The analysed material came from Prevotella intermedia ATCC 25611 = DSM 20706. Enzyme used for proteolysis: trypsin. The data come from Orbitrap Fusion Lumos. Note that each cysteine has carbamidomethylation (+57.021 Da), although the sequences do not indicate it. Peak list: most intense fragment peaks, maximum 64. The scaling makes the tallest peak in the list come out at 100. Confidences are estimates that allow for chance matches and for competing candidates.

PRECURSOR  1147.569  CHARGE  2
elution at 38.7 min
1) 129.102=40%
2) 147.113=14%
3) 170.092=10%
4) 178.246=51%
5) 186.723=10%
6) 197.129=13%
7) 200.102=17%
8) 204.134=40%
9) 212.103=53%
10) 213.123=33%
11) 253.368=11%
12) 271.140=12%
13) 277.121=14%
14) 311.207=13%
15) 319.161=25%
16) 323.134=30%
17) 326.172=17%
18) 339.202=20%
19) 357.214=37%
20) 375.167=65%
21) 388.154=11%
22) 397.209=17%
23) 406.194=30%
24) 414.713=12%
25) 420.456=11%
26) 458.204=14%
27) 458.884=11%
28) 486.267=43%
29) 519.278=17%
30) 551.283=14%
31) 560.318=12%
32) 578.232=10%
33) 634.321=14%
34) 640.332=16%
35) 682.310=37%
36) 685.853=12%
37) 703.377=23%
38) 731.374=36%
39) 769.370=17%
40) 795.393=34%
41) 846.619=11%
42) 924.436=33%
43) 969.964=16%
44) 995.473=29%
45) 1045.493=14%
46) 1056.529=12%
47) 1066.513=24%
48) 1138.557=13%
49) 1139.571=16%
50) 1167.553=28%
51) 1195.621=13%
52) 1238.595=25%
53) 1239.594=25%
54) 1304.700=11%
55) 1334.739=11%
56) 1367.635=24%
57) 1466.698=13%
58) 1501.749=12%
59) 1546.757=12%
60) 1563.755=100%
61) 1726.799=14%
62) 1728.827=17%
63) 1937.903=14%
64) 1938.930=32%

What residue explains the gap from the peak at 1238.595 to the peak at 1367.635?
It works out to 129.040, which fits glutamate (E) (residue mass 129.043).

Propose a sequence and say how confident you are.
1. KVEPNYPVEATAAEIM[+31.9898]LSDGK: 90%

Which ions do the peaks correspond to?
1563.755	y(15)
375.167	PNY internal
212.103	PN internal
204.134	y(2)
129.102	y(1)-H2O
682.310	y(6)
357.214	b(3)
731.374	b(6)
795.393	y(7)
924.436	y(8)
406.194	y(4)
995.473	y(9)
1167.553	y(11)
1239.594	y(12) M+1
319.161	y(3)
1238.595	y(12)
1066.513	y(10)
1367.635	y(13)
703.377	a(6)
339.202	b(3)-H2O
519.278	y(5)
326.172	VEP internal
397.209	PVEA internal
147.113	y(1)
1937.903	y(18)
277.121	IM[+31.9898] internal
551.283	b(5)-NH3
1138.557	precursor-H2O^2+
1466.698	y(14)
197.129	PV internal
1056.529	b(9)
685.853	b(13)^2+

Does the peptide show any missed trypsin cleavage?
The peptide has 1, after K1.

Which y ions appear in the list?
y1, y2, y3, y4, y5, y6, y7, y8, y9, y10, y11, y12, y13, y14, y15 and y18.

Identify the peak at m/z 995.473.
m/z 995.473 is due to y(9), that is, the last 9 residues (AEIMLSDGK), charge 1+.

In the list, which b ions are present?
b3, b6, b9 and b13.